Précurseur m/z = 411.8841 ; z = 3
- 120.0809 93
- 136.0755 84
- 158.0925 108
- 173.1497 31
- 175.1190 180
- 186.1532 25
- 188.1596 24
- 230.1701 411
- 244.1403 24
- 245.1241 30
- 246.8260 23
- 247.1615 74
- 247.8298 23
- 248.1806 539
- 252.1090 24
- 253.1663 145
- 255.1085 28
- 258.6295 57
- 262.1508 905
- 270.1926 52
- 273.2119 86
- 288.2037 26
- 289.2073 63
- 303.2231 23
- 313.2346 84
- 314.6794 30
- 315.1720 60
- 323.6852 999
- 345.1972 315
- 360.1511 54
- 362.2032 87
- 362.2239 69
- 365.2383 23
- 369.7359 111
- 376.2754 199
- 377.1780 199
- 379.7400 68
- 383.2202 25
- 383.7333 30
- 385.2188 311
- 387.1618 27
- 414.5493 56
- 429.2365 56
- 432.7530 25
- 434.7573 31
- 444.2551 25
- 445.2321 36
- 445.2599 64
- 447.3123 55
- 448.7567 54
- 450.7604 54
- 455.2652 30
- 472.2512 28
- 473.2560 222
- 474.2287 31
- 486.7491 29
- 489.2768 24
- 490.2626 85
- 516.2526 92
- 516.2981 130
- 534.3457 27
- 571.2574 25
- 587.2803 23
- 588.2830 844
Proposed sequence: (tmt)-DQDLRDSR (confidence 99%)
Modified residues: a TMT 6/10/11-plex tag on the N-terminus
Elemental formula: C46[13C]4H85N16[15N]O19
Calculated monoisotopic mass: 1232.6312 Da
Precursor error: -0.6 ppm
Precursor neutral mass: 1232.630 Da
Order taken from the database: L4-R5
Annotated peaks: 323.6852 (y5^2), 262.1508 (y2), 588.2830 (b3), 230.1701 (intact tag), 345.1972 (b1), 385.2188 (DLR internal), 473.2560 (b2), 377.1780 (y3), 175.1190 (y1), 158.0925 (y1-NH3), 516.2526 (y4-NH3), 445.2599 (a2), 315.1720 (y5-NH3^2), 258.6295 (y4-NH3^2), 429.2365 (b5^2), 360.1511 (y3-NH3), 270.1926 (LR internal), 445.2321 (y7^2), 245.1241 (y2-NH3), 314.6794 (y5-H2O^2), 486.7491 (b6^2), 472.2512 (LRDS internal), 571.2574 (b3-NH3), 244.1403 (y2-H2O)

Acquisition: The sample was obtained from Homo sapiens. Experimental condition: material: lung tissue; clinical group: never-smoker lung adenocarcinoma without EGFR or ALK alteration; extract: tryptic peptides, high-pH reversed-phase fraction, global proteome; fraction: 24. The proteins were cleaved with trypsin. Spectra were recorded on Q Exactive using HCD fragmentation.